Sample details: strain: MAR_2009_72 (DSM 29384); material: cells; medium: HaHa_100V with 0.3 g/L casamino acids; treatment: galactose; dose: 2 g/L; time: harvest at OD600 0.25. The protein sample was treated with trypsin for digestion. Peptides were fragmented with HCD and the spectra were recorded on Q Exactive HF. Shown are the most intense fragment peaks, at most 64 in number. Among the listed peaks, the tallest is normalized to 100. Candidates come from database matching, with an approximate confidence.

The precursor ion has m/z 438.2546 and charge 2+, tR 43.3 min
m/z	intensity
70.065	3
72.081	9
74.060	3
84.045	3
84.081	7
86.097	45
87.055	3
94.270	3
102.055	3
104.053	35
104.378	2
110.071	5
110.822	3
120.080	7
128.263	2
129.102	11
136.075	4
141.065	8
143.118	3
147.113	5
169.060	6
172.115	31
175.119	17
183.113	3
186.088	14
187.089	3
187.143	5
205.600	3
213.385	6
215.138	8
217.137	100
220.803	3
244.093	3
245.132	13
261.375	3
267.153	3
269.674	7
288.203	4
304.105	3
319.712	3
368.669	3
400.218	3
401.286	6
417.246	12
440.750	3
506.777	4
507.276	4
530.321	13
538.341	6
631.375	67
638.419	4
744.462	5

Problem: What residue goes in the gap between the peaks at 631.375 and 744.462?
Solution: A difference of 113.087 is observed; it matches leucine or isoleucine (L/I), residue mass 113.084.

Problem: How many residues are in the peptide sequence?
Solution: The peptide is 7 residues long.

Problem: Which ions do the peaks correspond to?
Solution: a2 at 217.137, y5 at 631.375, immonium L/I at 86.097, immonium M at 104.053, y1 at 175.119, b2 at 245.132, y3 at 417.246, int IT at 215.138, y6 at 744.462, int IT-CO at 187.143, immonium T at 74.060, y3-NH3 at 400.218, immonium E-H2O at 84.045, immonium E at 102.055

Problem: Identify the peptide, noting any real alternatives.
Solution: MITLIER 0.95

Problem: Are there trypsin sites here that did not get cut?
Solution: None.

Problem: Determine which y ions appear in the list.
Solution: y1, y3, y5 and y6.